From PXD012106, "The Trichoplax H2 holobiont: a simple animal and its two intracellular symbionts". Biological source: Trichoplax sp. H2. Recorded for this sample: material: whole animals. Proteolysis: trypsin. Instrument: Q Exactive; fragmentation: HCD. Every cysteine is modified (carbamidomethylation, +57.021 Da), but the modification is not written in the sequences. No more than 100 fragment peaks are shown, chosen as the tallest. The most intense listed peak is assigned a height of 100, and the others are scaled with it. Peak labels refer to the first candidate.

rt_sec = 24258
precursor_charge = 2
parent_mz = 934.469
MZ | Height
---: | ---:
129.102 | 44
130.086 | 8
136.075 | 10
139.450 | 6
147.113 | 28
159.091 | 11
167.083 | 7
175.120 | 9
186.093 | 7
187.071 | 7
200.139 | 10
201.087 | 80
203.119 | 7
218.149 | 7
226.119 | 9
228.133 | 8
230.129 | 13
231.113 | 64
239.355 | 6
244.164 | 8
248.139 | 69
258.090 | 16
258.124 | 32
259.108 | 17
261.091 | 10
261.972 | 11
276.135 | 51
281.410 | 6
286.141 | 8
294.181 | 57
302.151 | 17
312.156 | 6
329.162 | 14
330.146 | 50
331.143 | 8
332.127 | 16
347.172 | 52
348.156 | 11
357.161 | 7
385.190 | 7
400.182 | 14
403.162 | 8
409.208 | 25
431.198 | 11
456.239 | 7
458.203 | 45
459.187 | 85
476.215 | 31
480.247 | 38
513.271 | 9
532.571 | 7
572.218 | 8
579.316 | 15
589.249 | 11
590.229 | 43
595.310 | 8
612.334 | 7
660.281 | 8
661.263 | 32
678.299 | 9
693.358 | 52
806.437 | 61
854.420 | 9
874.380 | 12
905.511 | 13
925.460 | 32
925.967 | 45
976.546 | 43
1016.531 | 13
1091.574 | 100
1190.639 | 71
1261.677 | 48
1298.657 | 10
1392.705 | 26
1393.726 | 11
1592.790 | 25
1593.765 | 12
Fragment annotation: y1 +K at 147.113, y2 +F at 294.181, y3 +D at 409.208, y4 +A at 480.247, y5 +V at 579.316, y6 +N at 693.358, y7 +L at 806.437, y8 +V at 905.511, y9 +A at 976.546, y10 +D at 1091.574, y11 +V at 1190.639, y12 +A at 1261.677, y15 +AEM at 1592.790, b2 +QF at 276.135, b3 +A at 347.172, b4 +E at 476.215, b6 +MA at 678.299, y1-H2O at 129.102, y1-NH3 at 130.086, b2-H2O at 258.124, b2-NH3 at 259.108, b3-H2O at 329.162, b3-NH3 at 330.146, b4-H2O at 458.203, b4-NH3 at 459.187, b5-H2O at 589.249, b5-NH3 at 590.229, b6-H2O at 660.281, b6-NH3 at 661.263, b8-H2O at 874.380, a2 at 248.139, parent-H2O++ at 925.460, internal-DA at 187.071, internal-LN-CO at 200.139, internal-AE at 201.087, internal-LN at 228.133, internal-EM at 261.091, internal-AVD at 286.141, internal-MAV at 302.151, internal-AEM at 332.127, internal-FAE at 348.156, internal-NVAD at 400.182, internal-AEMA at 403.162, internal-EMAV at 431.198, parent-H2O++ isotope at 925.967
Sequences that fit:
  QFAEMAVDAVLNVADFK [0.99]
PTMs: none; Theoretical neutral mass: 1866.9186 Da; Matched intensity: 81%; Backbone bonds with an ion: 15 of 16; Observed mass: 1866.923 Da; Order not fixed by the main ion series: Q1-F2